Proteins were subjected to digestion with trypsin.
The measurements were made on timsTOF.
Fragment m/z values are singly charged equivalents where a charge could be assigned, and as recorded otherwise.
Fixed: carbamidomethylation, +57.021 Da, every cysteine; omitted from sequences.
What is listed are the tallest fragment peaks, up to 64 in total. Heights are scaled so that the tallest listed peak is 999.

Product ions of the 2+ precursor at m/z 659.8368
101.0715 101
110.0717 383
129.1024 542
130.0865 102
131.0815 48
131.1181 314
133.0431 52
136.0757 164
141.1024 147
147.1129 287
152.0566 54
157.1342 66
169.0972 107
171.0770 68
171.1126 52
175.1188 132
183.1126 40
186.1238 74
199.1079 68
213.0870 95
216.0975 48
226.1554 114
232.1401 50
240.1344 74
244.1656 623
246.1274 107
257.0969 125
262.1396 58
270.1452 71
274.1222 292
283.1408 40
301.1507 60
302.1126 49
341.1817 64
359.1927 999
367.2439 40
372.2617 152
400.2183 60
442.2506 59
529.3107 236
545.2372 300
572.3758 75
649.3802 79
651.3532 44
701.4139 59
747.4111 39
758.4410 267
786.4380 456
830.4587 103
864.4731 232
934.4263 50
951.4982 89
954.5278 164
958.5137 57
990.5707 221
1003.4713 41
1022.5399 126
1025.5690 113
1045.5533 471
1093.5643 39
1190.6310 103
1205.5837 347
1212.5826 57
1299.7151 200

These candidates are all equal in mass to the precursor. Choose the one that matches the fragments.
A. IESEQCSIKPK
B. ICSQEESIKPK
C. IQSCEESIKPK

B = ICSQEESIKPK.

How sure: 99%
Peaks accounted for: 244.17 -> y2; 129.10 -> y1-H2O; 1045.55 -> y9; 1205.58 -> y10; 274.12 -> b2; 147.11 -> y1; 372.26 -> y3; 226.16 -> y2-H2O; 246.13 -> a2; 830.46 -> y7; 130.09 -> y1-NH3; 101.07 -> immonium Q; 572.38 -> y5; 701.41 -> y6; 958.51 -> y8; 133.04 -> immonium C(cam)